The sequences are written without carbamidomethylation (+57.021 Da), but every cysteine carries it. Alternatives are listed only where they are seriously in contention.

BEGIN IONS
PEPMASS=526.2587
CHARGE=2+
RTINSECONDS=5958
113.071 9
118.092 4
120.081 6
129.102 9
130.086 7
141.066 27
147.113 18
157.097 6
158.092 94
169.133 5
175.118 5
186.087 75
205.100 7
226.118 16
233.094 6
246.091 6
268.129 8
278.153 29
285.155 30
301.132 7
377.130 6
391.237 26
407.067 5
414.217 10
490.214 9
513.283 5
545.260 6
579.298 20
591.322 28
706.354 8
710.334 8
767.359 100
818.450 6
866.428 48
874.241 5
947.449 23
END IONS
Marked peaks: 147.113 y1, 278.153 y2, 391.237 y3, 579.298 y5, 710.334 y6, 767.359 y7, 866.428 y8, 186.087 b2, 285.155 b3, 129.102 y1-18, 130.086 y1-17, 268.129 b3-17, 158.092 a2, 157.097 VG internal, 246.091 GMG internal, 377.130 GMGM internal
Putative peptide: NAVGMGMLMK
P(correct): 0.99
Formula: C43H78N12O12S3
Calculated mass: 1050.5024 Da
Error: +0.4 ppm
Explained intensity: 72%
Bond coverage: 7 of 9
Measured neutral mass: 1050.503 Da
Residues whose order the peaks leave open: N1-A2, G6-M7

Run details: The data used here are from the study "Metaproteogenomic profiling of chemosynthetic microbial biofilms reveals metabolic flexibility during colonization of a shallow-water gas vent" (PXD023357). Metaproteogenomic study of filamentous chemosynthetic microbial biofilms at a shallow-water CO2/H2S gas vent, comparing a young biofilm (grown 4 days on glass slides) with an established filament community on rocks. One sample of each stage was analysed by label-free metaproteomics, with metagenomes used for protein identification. Protein cleavage by trypsin.